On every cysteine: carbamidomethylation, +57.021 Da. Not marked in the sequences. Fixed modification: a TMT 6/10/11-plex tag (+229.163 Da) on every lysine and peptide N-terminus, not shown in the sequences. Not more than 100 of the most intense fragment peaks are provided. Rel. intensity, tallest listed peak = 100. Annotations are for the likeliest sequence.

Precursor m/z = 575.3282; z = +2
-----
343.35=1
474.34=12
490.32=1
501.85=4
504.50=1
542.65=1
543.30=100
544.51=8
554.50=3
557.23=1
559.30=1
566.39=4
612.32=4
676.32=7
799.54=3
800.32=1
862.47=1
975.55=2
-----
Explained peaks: 474.34 y4 | 490.32 b2 | 676.32 b4 | 862.47 b6 | 975.55 b7 | 543.30 b3-H2O | 566.39 prec-H2O²⁺
Best match: LM[+15.9949]ADSVLR (almost certain, 98%)
Modified residues: oxidation on M2
Chemical formula: C46[13C]4H89N12[15N]O15S
Calculated monoisotopic mass: 1148.6426 Da
Precursor error: -0.7 ppm
Cleavages seen: 4 of 7
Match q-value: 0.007
From protein: Right handed beta helix domain-containing protein (PAPYR_5098, A0ABQ8UM34)
Location: 352-359
Species: Paratrimastix pyriformis
Order taken from the database: L1-M2, A3-D4, S5-V6

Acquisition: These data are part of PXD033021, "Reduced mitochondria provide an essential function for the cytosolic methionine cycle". The sample was obtained from Paratrimastix pyriformis. Recorded for this sample: material: cells; tmt channels: differential centrifugation subcellular fractions (LOPIT). Digestion of the proteins employed trypsin. Note that the data were acquired on Orbitrap Fusion with CID fragmentation. Expect fragment mass errors of up to 0.5 m/z.